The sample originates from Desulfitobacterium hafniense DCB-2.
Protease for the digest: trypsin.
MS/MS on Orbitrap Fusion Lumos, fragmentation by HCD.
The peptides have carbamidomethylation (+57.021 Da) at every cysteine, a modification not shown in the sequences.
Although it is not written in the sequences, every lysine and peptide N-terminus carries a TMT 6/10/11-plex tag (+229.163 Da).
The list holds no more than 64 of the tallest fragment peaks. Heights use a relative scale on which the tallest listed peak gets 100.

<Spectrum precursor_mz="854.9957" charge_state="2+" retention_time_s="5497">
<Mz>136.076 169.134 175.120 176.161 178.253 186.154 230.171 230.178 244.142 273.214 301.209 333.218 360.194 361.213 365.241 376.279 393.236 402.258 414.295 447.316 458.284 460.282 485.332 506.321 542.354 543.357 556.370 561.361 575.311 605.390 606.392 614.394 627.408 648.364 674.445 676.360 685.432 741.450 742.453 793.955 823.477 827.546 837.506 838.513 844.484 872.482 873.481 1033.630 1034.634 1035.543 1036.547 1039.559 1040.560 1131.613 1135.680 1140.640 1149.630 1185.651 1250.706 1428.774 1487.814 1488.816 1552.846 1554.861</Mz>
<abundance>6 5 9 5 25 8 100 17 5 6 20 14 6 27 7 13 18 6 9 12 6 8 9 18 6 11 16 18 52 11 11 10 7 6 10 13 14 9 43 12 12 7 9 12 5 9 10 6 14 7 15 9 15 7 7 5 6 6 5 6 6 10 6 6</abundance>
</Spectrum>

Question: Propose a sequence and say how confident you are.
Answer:
- MVDTPVYLNAK - 99%

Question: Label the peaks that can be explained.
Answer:
y1: 376.28
y2: 447.32
y3: 561.36
y4: 674.45
y5: 837.51
y7: 1033.63
b1: 361.21
b2: 460.28
b3: 575.31
b4: 676.36
b6: 872.48
b7: 1035.54
a1: 333.22
a4: 648.36
a6: 844.48
PVY internal: 360.19
immonium Y: 136.08
whole tag: 230.17
b6+i: 873.48